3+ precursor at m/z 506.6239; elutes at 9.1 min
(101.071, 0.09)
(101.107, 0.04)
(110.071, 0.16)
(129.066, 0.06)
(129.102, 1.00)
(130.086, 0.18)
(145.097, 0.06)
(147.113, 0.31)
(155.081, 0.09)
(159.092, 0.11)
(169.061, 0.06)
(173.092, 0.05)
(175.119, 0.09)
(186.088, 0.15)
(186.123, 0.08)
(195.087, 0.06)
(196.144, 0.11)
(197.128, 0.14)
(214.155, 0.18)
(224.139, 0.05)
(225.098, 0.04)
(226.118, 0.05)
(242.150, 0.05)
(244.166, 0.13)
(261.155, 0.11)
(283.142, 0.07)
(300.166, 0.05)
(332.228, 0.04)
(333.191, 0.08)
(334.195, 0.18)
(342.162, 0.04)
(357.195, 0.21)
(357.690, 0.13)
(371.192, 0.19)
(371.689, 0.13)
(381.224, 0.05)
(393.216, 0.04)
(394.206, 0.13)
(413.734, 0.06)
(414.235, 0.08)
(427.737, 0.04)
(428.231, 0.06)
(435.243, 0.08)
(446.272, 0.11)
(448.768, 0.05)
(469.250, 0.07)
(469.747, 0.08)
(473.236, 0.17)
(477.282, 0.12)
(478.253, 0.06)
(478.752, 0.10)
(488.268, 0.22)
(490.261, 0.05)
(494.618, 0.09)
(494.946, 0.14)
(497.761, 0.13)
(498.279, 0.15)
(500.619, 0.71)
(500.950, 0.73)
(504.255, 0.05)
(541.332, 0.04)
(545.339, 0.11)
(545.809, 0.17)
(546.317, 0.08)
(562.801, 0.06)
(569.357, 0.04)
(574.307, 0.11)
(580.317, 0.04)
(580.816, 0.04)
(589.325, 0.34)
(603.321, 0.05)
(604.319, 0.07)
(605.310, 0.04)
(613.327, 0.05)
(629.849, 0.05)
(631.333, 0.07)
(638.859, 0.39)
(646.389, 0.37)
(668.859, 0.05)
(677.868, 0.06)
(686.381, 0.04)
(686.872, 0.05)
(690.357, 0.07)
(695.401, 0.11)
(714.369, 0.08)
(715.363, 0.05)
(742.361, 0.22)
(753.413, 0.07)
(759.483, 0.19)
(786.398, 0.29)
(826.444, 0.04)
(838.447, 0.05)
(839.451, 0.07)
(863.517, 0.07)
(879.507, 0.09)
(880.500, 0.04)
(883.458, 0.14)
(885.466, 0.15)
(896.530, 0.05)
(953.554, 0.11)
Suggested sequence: QLVSHGHITVNGKK
Confidence in the match: almost certain, 99%
PTMs: none | Explained intensity: 56% | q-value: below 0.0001 | From protein: Small ribosomal subunit protein uS4 (rpsD, B2UNG3) | Organism: Akkermansia muciniphila | Order not fixed by the main ion series: H7-I8, G12-K13
Peak assignments:
| m/z | ion |
|---|---|
| 101.071 | a1 |
| 101.107 | imm K |
| 110.071 | imm H |
| 129.102 | y1-H2O |
| 130.086 | y1-NH3 |
| 147.113 | y1 |
| 186.123 | internal GK |
| 195.087 | internal HG |
| 214.155 | a2 |
| 224.139 | b2-H2O |
| 225.098 | internal SH |
| 242.150 | b2 |
| 300.166 | internal NGK |
| 332.228 | y3 |
| 371.192 | b7-H2O(2+) |
| 371.689 | b7-NH3(2+) |
| 427.737 | b8-H2O(2+) |
| 428.231 | b8-NH3(2+) |
| 446.272 | y4 |
| 448.768 | y8(2+) |
| 477.282 | y9(2+) |
| 478.752 | b9-NH3(2+) |
| 500.619 | p-H2O(3+) |
| 500.950 | p-NH3(3+) |
| 545.339 | y5 |
| 545.809 | y10(2+) |
| 580.317 | y11-H2O(2+) |
| 580.816 | y11-NH3(2+) |
| 589.325 | y11(2+) |
| 604.319 | b6-H2O |
| 605.310 | b6-NH3 |
| 613.327 | b12-H2O(2+) |
| 629.849 | y12-H2O(2+) |
| 638.859 | y12(2+) |
| 646.389 | y6 |
| 677.868 | b13-NH3(2+) |
| 686.381 | b13(2+) |
| 695.401 | y13(2+) |
| 742.361 | b7-NH3 |
| 879.507 | y8-NH3 |
| 896.530 | y8 |
| 953.554 | y9 |

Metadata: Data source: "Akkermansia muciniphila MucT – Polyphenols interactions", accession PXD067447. Organism: Akkermansia muciniphila ATCC BAA-835. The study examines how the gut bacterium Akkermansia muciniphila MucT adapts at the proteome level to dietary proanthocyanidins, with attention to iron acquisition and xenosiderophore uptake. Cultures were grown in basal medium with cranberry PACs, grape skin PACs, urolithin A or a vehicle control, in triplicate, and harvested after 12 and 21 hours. The sample: strain: MucT (ATCC BAA-835); material: cells; medium: basal medium; treatment: vehicle control; time: 21 h. Digestion protease: trypsin. The instrument was Orbitrap Exploris 480, and the fragmentation method was HCD.